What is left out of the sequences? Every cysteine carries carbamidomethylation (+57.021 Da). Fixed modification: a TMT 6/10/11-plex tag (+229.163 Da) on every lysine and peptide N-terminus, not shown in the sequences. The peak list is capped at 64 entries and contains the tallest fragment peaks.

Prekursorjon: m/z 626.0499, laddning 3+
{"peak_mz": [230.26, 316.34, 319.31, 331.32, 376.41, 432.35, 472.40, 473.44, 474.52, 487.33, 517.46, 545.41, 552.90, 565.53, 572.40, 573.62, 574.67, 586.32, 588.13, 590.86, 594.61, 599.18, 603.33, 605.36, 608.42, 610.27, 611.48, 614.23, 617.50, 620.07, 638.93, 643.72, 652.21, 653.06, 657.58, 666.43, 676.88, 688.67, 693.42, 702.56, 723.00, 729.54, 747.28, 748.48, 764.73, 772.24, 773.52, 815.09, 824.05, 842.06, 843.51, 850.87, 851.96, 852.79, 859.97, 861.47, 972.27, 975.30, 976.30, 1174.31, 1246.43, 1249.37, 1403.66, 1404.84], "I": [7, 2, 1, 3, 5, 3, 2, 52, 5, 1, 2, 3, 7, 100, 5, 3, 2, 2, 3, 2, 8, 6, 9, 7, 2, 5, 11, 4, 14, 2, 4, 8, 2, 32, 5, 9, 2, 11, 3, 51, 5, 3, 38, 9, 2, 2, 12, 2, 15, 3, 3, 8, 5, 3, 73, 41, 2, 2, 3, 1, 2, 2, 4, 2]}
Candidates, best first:
#1 TTISDKEAVPK	high, 99%
Formula: C75[13C]12H149N16[15N]3O25; Monoisotopic mass: 1875.1286 Da; Precursor mass error: -0.4 ppm; Intensity explained: 58%; Bond coverage: 9 of 10; Protein: Microtubule-associated protein 2 (MAP2, P11137); Taxon: Homo sapiens; Precursor neutral mass: 1875.128 Da
Marked peaks: 331.32 -> b(1), 376.41 -> y(1), 432.35 -> b(2), 473.44 -> y(2), 474.52 -> y(2) iso1, 545.41 -> b(3), 552.90 -> b(6)++, 565.53 -> y(6)++, 572.40 -> y(3), 617.50 -> b(7)++, 643.72 -> y(4) or b(8)-H2O++, 653.06 -> b(8)++, 657.58 -> y(8)-H2O++, 666.43 -> y(8)++, 693.42 -> b(9)-H2O++, 702.56 -> b(9)++, 723.00 -> y(9)++, 729.54 -> b(5)-H2O, 747.28 -> b(5), 748.48 -> b(5) iso1, 773.52 -> y(10)++

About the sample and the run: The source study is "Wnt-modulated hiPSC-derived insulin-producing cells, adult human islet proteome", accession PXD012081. The sample was sourced from Homo sapiens. Sample details: run type: fraction series; material: hiPSC-derived pancreatic endocrine cells and adult pancreatic islets (mixed in TMT pool); extract: basic pH reversed-phase peptide fraction. Protein digestion was performed with trypsin. The peptide ions were fragmented by CID; the mass spectrometer was Orbitrap Fusion. Low-resolution MS/MS; allow 0.5 m/z on fragment masses.